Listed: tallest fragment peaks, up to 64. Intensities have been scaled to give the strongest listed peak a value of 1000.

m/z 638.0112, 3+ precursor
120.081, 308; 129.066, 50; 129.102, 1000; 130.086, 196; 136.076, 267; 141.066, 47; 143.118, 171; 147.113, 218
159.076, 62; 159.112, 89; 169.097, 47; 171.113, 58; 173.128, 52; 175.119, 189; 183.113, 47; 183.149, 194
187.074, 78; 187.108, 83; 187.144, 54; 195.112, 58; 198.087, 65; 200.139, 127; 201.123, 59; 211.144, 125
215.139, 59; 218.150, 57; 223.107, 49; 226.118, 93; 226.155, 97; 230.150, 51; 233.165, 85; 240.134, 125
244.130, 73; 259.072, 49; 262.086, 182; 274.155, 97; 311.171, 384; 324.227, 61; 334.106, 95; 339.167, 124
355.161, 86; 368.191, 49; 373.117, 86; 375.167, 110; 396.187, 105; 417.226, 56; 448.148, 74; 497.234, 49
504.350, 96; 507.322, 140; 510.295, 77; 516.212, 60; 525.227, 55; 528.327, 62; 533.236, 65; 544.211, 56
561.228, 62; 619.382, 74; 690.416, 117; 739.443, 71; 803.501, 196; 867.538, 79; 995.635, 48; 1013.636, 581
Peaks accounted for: 147.113 [y1 +K]; 504.350 [y4 +KTK]; 619.382 [y5 +D]; 690.416 [y6 +A]; 803.501 [y7 +L]; 1013.636 [y9 +PI]; 507.322 [y9++]; 339.167 [b4]; 396.187 [b5 +G]; 525.227 [b6 +E]; 129.102 [y1-H2O]; 130.086 [y1-NH3]; 141.066 [a2]; 198.087 [a3]; 311.171 [a4]; 368.191 [a5]; 497.234 [a6]; 324.227 [internal IPI]; 334.106 [internal GEM[Oxidation]]; 375.167 [internal M[Oxidation]NI]; 448.148 [internal GEM[Oxidation]N]; 510.295 [internal PILAD]
Interpretation: [Gln->pyro-Glu]-QGGLGEM[Oxidation]NIPILADKTKK
Match probability: 99%
Next best: n/a
Modified residues: cyclisation to pyroglutamate on the N-terminus and oxidation on M7
Theoretical neutral mass: 1911.0135 Da
Error: -0.9 ppm
Intensity explained: 50%
Backbone bonds with an ion: 9 of 17
Measured neutral mass: 1911.012 Da

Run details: Peptides were generated by digestion with trypsin. Recorded with HCD fragmentation (instrument: Q Exactive).